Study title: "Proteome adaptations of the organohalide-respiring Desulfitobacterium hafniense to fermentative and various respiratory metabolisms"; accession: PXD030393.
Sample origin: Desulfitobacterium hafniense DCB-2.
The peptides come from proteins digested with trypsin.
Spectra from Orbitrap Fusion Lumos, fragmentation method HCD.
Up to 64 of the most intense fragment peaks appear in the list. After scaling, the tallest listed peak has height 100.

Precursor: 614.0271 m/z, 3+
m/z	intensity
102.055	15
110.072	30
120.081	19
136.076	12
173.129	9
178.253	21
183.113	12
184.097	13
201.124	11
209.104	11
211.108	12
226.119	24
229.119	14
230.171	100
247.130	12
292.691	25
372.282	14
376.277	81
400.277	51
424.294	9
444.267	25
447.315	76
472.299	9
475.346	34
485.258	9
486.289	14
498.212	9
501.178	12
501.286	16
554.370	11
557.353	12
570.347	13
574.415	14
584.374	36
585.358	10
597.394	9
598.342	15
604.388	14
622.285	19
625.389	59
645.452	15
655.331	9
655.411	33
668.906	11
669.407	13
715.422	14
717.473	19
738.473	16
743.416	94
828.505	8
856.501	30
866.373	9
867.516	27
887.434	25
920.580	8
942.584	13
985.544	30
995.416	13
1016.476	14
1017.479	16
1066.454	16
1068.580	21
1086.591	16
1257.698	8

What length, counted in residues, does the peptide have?
It has 13 residues.

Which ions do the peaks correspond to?
y1 = 376.277 | y2 = 447.315 | y3 = 584.374 | y3++ = 292.691 | y4 = 655.411 | b2 = 444.267 | b3 = 557.353 | b5 = 743.416 | b6 = 856.501 | b7 = 985.544 | b8 = 1086.591 | b8-H2O = 1068.580 | a5 = 715.422 | a6 = 828.505 | E immonium = 102.055 | H immonium = 110.072 | intact tag = 230.171

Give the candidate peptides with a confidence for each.
[+229.1629]-VDIGEIETVAHAK[+229.1629]
Estimated probability: 99%

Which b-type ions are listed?
b2, b3, b5, b6, b7 and b8.

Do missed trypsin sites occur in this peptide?
It has none.

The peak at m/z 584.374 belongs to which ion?
The ion at m/z 584.374 is y3, corresponding to the last 3 residues (HAK), charge 1+.